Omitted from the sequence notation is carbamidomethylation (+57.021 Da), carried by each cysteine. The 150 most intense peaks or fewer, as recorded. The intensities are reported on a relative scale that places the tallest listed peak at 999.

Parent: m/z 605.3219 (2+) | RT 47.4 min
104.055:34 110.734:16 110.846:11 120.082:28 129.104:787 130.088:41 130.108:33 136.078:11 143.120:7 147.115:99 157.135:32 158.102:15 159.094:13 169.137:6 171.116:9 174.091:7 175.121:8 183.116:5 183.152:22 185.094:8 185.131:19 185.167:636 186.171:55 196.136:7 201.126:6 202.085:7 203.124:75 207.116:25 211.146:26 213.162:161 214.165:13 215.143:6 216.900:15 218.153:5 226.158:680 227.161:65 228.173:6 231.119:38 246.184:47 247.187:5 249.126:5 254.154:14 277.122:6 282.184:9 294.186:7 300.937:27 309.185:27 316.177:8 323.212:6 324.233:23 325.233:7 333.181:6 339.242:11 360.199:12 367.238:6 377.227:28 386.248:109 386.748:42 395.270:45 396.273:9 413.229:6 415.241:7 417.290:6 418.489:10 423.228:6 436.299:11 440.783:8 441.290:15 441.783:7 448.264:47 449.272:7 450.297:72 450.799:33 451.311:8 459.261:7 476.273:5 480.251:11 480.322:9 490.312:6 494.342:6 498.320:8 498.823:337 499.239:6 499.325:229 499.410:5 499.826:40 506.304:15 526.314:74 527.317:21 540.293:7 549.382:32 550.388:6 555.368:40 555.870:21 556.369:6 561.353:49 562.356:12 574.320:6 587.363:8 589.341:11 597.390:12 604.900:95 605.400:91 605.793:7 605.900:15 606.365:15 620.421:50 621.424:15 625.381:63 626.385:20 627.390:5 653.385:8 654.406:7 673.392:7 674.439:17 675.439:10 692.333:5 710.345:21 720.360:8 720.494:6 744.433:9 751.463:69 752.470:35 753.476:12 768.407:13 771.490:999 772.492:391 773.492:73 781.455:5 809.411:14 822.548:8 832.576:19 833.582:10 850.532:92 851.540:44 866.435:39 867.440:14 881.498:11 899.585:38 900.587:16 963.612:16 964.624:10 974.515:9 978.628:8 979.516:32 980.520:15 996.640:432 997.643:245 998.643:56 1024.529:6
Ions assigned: 147.115 is y1 +K, 423.228 is y3 +FE, 480.251 is y4 +G, 710.345 is y6 +TE, 809.411 is y7 +V, 866.435 is y8 +G, 979.516 is y9 +I, 231.119 is b2 +MV, 129.104 is y1-H2O, 130.088 is y1-NH3, 692.333 is y6-H2O, 203.124 is a2, 104.055 is imm M, 120.082 is imm F, 130.108 is y1-H2O isotope, 867.440 is y8 isotope, 980.520 is y9 isotope
Candidate: MVIGVTEGFEK
How sure: strong, 85%
Other possibilities: none close
PTMs: none | Formula: C54H88N12O17S | Calculated monoisotopic mass: 1208.6111 Da | Error: +15.0 ppm | Observed mass: 1208.629 Da | Order taken from the database: M1-V2, T6-E7, F9-E10

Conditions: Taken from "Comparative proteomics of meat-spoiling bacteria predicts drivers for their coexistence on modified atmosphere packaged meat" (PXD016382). Experimental condition: material: bacterial cells; medium: meat simulation medium; time: exponential growth phase. Protein cleavage by trypsin. Run on Q Exactive HF-X, fragmented with HCD.